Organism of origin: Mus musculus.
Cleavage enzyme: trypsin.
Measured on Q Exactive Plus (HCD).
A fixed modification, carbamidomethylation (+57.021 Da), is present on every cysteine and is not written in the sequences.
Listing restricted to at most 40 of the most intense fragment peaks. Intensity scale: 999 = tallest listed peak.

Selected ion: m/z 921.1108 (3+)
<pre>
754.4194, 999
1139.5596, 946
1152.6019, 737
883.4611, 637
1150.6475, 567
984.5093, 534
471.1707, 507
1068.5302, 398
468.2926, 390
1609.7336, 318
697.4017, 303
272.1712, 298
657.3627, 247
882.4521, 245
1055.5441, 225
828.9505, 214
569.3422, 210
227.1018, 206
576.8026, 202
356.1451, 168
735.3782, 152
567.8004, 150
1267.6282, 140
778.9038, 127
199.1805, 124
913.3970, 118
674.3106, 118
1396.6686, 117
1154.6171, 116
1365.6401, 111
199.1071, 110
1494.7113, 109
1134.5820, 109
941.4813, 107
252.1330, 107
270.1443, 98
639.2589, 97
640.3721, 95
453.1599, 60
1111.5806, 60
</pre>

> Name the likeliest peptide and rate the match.
LIQQDHFWAPEEDPATEGGATPVPR (0.99)

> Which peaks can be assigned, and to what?
199.11 int TP
199.18 a2
227.10 int PE
252.13 int PAT-H2O
270.14 int PAT
272.17 y2
356.15 int PEE
468.29 y4
471.17 int PEED
567.80 y12-H2O²⁺
569.34 y5
576.80 y12²⁺
639.26 int PEEDPA
640.37 y6
697.40 y7
735.38 b6
754.42 y8
882.45 b7
883.46 y9
984.51 y10
1055.54 y11
1068.53 b8
1134.58 y12-H2O
1139.56 b9
1152.60 y12
1267.63 y13
1365.64 b11
1396.67 y14
1494.71 b12
1609.73 b13

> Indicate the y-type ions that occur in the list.
y2, y4, y5, y6, y7, y8, y9, y10, y11, y12, y13 and y14.

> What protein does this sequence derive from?
Capping protein, Arp2/3 and myosin-I linker protein 2 (Carmil2, Q3V3V9), residues 956 to 980.